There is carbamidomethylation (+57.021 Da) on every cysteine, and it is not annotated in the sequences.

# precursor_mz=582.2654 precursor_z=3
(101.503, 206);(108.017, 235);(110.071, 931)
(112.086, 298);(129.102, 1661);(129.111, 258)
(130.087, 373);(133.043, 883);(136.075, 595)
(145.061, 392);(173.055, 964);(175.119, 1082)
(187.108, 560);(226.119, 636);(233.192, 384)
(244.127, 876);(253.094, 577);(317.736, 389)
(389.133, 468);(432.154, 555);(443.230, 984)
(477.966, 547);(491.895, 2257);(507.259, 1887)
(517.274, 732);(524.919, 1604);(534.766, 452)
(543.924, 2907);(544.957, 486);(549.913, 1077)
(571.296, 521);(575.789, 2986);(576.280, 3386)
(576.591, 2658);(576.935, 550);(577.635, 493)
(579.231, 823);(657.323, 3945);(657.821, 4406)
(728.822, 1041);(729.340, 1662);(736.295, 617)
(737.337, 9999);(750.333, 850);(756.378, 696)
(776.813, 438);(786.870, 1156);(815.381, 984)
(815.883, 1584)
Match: N[Deamidated]GVCYHQRPDENVR - 98%
Calculated monoisotopic mass: 1743.7747 Da | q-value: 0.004 | Residues the ladder does not order: R8-D10, E11-V13
Fragment assignments: 110.071 = imm. H, 112.086 = imm. R-NH3, 133.043 = imm. C(cam), 136.075 = imm. Y, 145.061 = a2, 173.055 = b2, 175.119 = y1, 244.127 = a3, 432.154 = b4, 443.230 = y7++, 491.895 = y11+++, 507.259 = y8++, 517.274 = y4, 524.919 = y12+++, 543.924 = y13+++, 575.789 = y9++, 576.591 = parent-NH3+++, 657.323 = y10++, 657.821 = y10++ M+1, 728.822 = y11-NH3++, 737.337 = y11++, 786.870 = y12++, 815.381 = y13++, 815.883 = y13++ M+1

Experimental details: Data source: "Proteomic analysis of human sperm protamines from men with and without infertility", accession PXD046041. Source species: Homo sapiens. Hypotonic sperm lysis, reduction/alkylation, HCl acid extraction and TCA precipitation of protamines; SDS-PAGE protamine 1/2 bands digested with trypsin, chymotrypsin or elastase; nanoLC C18 30 min gradient, Orbitrap Fusion Lumos data-dependent MS/MS. Experimental condition: material: sperm; extract: acid-extracted protamines, gel bands of protamine 1 and 2. The protease here was trypsin. Source instrument: Orbitrap Fusion Lumos.